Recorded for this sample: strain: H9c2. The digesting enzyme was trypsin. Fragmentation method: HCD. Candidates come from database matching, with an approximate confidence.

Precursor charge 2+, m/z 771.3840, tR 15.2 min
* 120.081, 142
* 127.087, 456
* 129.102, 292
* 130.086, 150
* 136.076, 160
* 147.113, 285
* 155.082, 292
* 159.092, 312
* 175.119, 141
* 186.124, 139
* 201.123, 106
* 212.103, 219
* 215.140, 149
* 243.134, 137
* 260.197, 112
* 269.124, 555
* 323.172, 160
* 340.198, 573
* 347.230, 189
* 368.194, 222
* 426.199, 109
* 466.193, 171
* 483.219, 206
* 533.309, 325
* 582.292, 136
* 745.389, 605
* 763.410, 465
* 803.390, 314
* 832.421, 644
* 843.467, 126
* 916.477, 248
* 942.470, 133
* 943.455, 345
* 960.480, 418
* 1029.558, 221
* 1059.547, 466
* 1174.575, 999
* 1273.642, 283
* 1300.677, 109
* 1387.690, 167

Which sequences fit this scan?
GPNVDVQSPDWSLK
Reliability: high

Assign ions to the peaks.
1174.58 (y10), 832.42 (y7), 745.39 (y6), 340.20 (a4), 269.12 (b3), 1059.55 (y9), 127.09 (a2), 960.48 (y8), 943.46 (y8-NH3), 533.31 (y4), 159.09 (W immonium), 155.08 (b2), 129.10 (y1-H2O), 147.11 (y1), 1273.64 (y11), 368.19 (b4), 212.10 (int(PN)), 483.22 (b5), 347.23 (y3), 466.19 (b5-NH3), 1387.69 (y12), 130.09 (y1-NH3), 582.29 (b6), 942.47 (y8-H2O), 260.20 (y2), 426.20 (int(PNVD)), 201.12 (int(SL))

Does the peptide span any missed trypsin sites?
It has none.

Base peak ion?
m/z 1174.575 is identified as y10, representing the last 10 residues (DVQSPDWSLK), charge 1+.